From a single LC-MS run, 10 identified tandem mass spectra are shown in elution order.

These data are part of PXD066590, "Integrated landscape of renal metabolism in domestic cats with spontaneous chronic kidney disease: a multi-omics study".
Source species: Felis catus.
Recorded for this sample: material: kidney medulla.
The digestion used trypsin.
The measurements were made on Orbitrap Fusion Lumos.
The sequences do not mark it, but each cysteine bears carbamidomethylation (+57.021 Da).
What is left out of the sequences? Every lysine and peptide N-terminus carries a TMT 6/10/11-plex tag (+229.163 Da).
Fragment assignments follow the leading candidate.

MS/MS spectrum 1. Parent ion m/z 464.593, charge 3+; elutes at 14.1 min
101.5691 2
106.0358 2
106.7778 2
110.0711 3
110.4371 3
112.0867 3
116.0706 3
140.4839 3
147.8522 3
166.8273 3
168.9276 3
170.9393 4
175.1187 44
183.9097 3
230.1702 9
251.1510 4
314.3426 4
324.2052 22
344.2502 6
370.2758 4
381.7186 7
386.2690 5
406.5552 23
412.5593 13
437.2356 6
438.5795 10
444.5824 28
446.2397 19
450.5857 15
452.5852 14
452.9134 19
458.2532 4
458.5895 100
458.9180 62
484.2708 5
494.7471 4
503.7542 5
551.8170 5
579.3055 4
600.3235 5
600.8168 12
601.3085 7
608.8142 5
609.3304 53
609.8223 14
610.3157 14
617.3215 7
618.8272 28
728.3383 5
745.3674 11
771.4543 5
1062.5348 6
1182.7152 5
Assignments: y1 +R at 175.1187; y3^2 +KD at 324.2052; y4^2 +D at 381.7186; y5^2 +E at 446.2397; y6^2 +D at 503.7542; b1 +R at 386.2690; b2^2 +D at 251.1510; b4 +ED at 745.3674; b5^2 +K at 551.8170; b6^2 +D at 609.3304; y5-H2O^2 at 437.2356; y6-H2O^2 at 494.7471; b2-NH3 at 484.2708; b4-NH3 at 728.3383; b6-H2O^2 at 600.3235; b6-NH3^2 at 600.8168; parent-H2O^3 at 458.5895; parent-NH3^3 at 458.9180; imm R-NH3 at 112.0867; tag ion at 230.1702
Rank 1: RDEDKDR (99%)
Chemical formula: C51[13C]8H100N16[15N]2O20 | Calculated monoisotopic mass: 1390.7570 Da | Explained intensity: 59% | Bond coverage: 6 of 6 | Source protein: Sodium/potassium-transporting ATPase subunit beta (ATP1B1, A0ABI7W9M3)

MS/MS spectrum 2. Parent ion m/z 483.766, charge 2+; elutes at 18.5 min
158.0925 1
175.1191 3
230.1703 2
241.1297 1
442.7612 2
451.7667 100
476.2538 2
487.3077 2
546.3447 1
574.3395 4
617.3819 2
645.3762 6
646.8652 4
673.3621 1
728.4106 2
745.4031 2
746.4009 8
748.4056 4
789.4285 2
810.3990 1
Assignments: y1 +R at 175.1191; b3 +GSL at 487.3077; b4 +S at 574.3395; b5 +A at 645.3762; y1-NH3 at 158.0925; b6-CH4SO at 728.4106; a4 at 546.3447; a5 at 617.3819; parent-CH4SO^2 at 451.7667; tag ion at 230.1703
Rank 1: GSLSAM(ox)R (90%)
Chemical formula: C36[13C]4H72N11[15N]O13S | Calculated monoisotopic mass: 965.5167 Da | Explained intensity: 82% | Bond coverage: 4 of 6 | Source protein: DSBA-like thioredoxin domain-containing protein (GSTK1, A0ABI7Y9V5)

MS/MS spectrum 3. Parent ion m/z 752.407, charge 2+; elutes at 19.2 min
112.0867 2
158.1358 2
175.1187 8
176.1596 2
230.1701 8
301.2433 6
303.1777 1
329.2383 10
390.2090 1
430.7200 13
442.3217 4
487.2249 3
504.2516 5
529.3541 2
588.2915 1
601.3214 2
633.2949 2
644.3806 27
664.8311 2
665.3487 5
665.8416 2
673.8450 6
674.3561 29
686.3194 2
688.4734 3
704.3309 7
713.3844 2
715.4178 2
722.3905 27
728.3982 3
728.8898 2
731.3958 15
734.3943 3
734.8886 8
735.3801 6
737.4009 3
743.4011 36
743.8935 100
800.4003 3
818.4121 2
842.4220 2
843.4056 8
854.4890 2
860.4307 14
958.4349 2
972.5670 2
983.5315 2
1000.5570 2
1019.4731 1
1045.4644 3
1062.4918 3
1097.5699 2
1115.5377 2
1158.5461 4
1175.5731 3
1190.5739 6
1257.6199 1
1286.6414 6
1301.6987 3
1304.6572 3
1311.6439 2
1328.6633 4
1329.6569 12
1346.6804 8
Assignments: y1 +R at 175.1187; y2 +Q at 303.1777; y3 +S at 390.2090; y4 +N at 504.2516; y5 +E at 633.2949; y7 +AR at 860.4307; y7^2 at 430.7200; y9 +SD at 1062.4918; y10 +I at 1175.5731; y10^2 at 588.2915; b1 +V at 329.2383; b2 +I at 442.3217; b3 +S at 529.3541; b4 +D at 644.3806; b5 +A at 715.4178; b7 +RE at 1000.5570; b9^2 +NS at 601.3214; b10^2 +Q at 665.3487; y4-NH3 at 487.2249; y7-H2O at 842.4220; y7-NH3 at 843.4056; y8-NH3 at 958.4349; y9-NH3 at 1045.4644; y10-NH3 at 1158.5461; b6-NH3 at 854.4890; b7-NH3 at 983.5315; b8-NH3 at 1097.5699; a1 at 301.2433; a7 at 972.5670; parent-H2O^2 at 743.4011; parent-NH3^2 at 743.8935; imm R-NH3 at 112.0867; tag ion at 230.1701
Rank 1: VISDARENSQR (99%)
Chemical formula: C58[13C]4H107N20[15N]O22 | Calculated monoisotopic mass: 1502.8004 Da | Explained intensity: 62% | Bond coverage: 10 of 10

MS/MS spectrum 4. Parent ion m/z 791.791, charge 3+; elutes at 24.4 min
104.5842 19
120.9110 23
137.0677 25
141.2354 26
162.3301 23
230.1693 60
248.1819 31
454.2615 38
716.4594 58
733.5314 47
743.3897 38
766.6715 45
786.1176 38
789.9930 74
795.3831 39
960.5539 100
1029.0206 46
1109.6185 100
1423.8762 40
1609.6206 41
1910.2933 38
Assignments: y2 +KK at 733.5314; y6^2 at 716.4594; y7^2 +F at 789.9930; y10^2 +PED at 960.5539; b2 +SH at 454.2615; b5 +PED at 795.3831; parent-NH3^3 at 786.1176; tag ion at 230.1693
Rank 1: SHPEDFPEKDKK (90%)
Chemical formula: C96[13C]16H177N21[15N]4O30 | Calculated monoisotopic mass: 2372.3511 Da | Explained intensity: 48% | Bond coverage: 4 of 11 | Source protein: NADH dehydrogenase [ubiquinone] 1 subunit C2 (A0ABI7WQY8)

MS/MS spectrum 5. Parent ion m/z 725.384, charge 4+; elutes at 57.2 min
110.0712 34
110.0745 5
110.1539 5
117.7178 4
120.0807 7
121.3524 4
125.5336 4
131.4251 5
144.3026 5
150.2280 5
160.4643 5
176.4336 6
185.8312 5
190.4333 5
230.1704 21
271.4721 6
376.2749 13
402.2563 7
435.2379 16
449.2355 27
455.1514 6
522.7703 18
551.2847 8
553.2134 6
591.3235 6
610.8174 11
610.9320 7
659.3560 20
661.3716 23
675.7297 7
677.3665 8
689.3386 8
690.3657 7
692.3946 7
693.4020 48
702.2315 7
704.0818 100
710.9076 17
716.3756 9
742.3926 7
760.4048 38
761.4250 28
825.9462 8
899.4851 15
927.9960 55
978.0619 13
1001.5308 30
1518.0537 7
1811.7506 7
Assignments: y1 +K at 376.2749; y8^2 at 661.3716; y9^2 +V at 710.9076; y10^2 +T at 761.4250; y11^2 +E at 825.9462; y12^2 +F at 899.4851; y13^2 +G at 927.9960; y14^2 +F at 1001.5308; b4 at 659.3560; b5 +T at 760.4048; b6^2 +H at 449.2355; b7^2 +F at 522.7703; b8^2 +G at 551.2847; b10^2 +FE at 689.3386; b5-H2O at 742.3926; imm H at 110.0712; imm F at 120.0807; tag ion at 230.1704
Rank 1: QATETHFGFETVSEEEKGGK (99%)
Chemical formula: C119[13C]12H203N28[15N]3O42 | Calculated monoisotopic mass: 2897.5016 Da | Explained intensity: 52% | Bond coverage: 10 of 19 | Source protein: 2-methoxy-6-polyprenyl-1,4-benzoquinol methylase, mitochondrial (COQ5, A0ABI8A2C8)

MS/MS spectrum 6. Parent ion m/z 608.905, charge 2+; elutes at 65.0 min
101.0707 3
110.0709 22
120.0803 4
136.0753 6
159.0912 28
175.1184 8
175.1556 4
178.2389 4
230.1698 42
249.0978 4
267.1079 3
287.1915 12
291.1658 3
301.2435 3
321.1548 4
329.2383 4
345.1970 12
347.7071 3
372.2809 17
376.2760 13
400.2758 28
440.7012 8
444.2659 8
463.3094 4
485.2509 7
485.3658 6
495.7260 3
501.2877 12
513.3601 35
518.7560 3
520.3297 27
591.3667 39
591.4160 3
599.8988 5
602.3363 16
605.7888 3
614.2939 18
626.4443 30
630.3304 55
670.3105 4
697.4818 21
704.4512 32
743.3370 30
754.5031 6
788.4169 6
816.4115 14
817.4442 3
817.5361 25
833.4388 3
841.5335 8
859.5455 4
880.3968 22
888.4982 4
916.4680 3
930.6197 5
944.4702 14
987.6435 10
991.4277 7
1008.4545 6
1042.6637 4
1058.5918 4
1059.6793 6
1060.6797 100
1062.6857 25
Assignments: y1 +K at 376.2760; y2 +S at 463.3094; y3 +G at 520.3297; y4 +A at 591.3667; y5 +L at 704.4512; y6 +I at 817.5361; y7 +I at 930.6197; b1 +G at 287.1915; b2 +I at 400.2758; b3 +I at 513.3601; b4 +L at 626.4443; b5 +A at 697.4818; b6 +G at 754.5031; b7 +S at 841.5335; a2 at 372.2809; a3 at 485.3658; parent-H2O^2 at 599.8988; tag ion at 230.1698
Rank 1: GIILAGSK (99%)
Chemical formula: C50[13C]8H103N11[15N]2O14 | Calculated monoisotopic mass: 1215.7957 Da | Explained intensity: 40% | Bond coverage: 7 of 7 | Source protein: Acyl-CoA dehydrogenase family member 9 (ACAD9, A0ABI7WV24)

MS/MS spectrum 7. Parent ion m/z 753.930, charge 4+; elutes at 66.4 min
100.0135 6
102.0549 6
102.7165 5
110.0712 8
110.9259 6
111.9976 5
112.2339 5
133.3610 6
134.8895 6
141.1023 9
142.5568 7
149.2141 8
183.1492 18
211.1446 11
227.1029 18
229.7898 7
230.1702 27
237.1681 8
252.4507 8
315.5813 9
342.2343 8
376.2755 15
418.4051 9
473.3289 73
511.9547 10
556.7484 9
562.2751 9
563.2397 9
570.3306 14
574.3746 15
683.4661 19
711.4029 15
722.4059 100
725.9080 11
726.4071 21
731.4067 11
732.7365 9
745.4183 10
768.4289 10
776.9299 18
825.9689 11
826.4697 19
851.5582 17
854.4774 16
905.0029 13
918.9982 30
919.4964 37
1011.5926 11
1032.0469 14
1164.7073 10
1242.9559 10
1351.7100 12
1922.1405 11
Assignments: y1 +K at 376.2755; y2 +P at 473.3289; y2^2 at 237.1681; y4 +PL at 683.4661; y4^2 at 342.2343; y6 +PA at 851.5582; b5 at 1011.5926; b6^2 +Q at 570.3306; b9^2 +PVD at 725.9080; b11^2 +TV at 825.9689; b12^2 +G at 854.4774; b13^2 +E at 918.9982; b15^2 +PE at 1032.0469; imm E at 102.0549; imm H at 110.0712; tag ion at 230.1702; b11^2 13C at 826.4697; b13^2 13C at 919.4964
Rank 1: SHEAKQPVDTVGEPEVPAPLPK (99%)
Chemical formula: C127[13C]12H225N30[15N]3O40 | Calculated monoisotopic mass: 3011.6900 Da | Explained intensity: 44% | Bond coverage: 11 of 21 | Source protein: SH3 domain-containing protein (HCLS1, A0ABI7YSE6)

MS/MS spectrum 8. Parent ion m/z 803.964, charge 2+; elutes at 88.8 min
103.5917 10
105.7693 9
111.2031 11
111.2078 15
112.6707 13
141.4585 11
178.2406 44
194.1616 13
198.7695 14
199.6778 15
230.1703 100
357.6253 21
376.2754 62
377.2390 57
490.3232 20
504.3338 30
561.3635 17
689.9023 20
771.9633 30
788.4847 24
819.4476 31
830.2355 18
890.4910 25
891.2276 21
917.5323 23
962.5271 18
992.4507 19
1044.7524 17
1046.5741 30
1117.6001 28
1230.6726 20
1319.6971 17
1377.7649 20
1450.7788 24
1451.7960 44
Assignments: y1 +K at 376.2754; y3 +GA at 504.3338; y7 at 788.4847; y8 +E at 917.5323; y9 +E at 1046.5741; y10 +A at 1117.6001; y11 +I at 1230.6726; b1 +F at 377.2390; b2 +I at 490.3232; b3 +A at 561.3635; b5 +EE at 819.4476; b6 +A at 890.4910; tag ion at 230.1703
Rank 1: FIAEEAAAAGAK (99%)
Chemical formula: C67[13C]8H121N15[15N]2O21 | Calculated monoisotopic mass: 1605.9132 Da | Explained intensity: 52% | Bond coverage: 8 of 11 | Source protein: Inositol-1-monophosphatase (IMPA2, A0ABI7WB41)

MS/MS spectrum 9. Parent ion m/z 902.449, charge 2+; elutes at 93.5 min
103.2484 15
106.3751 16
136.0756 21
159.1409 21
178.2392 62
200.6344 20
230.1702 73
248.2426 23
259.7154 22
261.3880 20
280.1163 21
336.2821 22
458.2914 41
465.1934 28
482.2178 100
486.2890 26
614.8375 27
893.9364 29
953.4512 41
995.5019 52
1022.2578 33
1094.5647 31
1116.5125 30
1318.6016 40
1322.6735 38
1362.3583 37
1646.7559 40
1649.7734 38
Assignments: y3 +CFR at 482.2178; y8 at 953.4512; y9 +Y at 1116.5125; y11 +TT at 1318.6016; b3 +AGQ at 486.2890; b8 at 995.5019; b9 +V at 1094.5647; b11 +ID at 1322.6735; y3-NH3 at 465.1934; a3 at 458.2914; parent-NH3^2 at 893.9364; imm Y at 136.0756; tag ion at 230.1702
Rank 1: AGQTTYSGVIDCFR (90%)
Chemical formula: C75[13C]4H123N20[15N]O25S | Calculated monoisotopic mass: 1802.8824 Da | Explained intensity: 57% | Bond coverage: 6 of 13 | Source protein: EF-hand domain-containing protein (SLC25A12, A0ABI7Z6T5)

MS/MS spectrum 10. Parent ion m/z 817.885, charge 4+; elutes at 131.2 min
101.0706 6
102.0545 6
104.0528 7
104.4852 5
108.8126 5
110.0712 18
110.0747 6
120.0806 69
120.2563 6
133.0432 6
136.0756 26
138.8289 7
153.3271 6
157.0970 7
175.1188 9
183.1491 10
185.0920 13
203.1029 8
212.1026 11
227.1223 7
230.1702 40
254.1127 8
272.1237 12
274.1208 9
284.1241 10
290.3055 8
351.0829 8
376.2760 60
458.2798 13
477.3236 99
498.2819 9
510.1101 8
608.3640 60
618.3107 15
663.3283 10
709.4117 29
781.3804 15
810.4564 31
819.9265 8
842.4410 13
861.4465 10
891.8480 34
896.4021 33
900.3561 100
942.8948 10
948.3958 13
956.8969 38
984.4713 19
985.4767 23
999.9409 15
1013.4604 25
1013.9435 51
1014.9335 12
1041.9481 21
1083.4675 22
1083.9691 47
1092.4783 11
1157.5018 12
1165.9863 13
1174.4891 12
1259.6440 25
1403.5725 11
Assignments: y1 +K at 376.2760; y2 +T at 477.3236; y3 +M at 608.3640; y4 +T at 709.4117; y5 +T at 810.4564; y13^2 at 861.4465; b2 +VE at 458.2798; b3 +C at 618.3107; b4 +Y at 781.3804; b5 +D at 896.4021; b7 +YD at 1174.4891; b9 +ND at 1403.5725; b13^2 at 900.3561; b14^2 +L at 956.8969; b16^2 +IG at 1041.9481; b17^2 +T at 1092.4783; b13-NH3^2 at 891.8480; b14-NH3^2 at 948.3958; b17-H2O^2 at 1083.4675; b17-NH3^2 at 1083.9691; b18-NH3^2 at 1157.5018; internal-TT-H2O at 185.0920; internal-TT at 203.1029; imm Q at 101.0706; imm E at 102.0545; imm M at 104.0528; imm H at 110.0712; imm F at 120.0806; imm C(cam) at 133.0432; imm Y at 136.0756; tag ion at 230.1702
Rank 1: VECYDYDNDGSHDLIGTFQTTMTK (99%)
Chemical formula: C135[13C]8H216N32[15N]2O49S2 | Calculated monoisotopic mass: 3267.5106 Da | Explained intensity: 70% | Bond coverage: 16 of 23 | Source protein: C2 domain-containing protein (CPNE3, A0ABI7XRD3)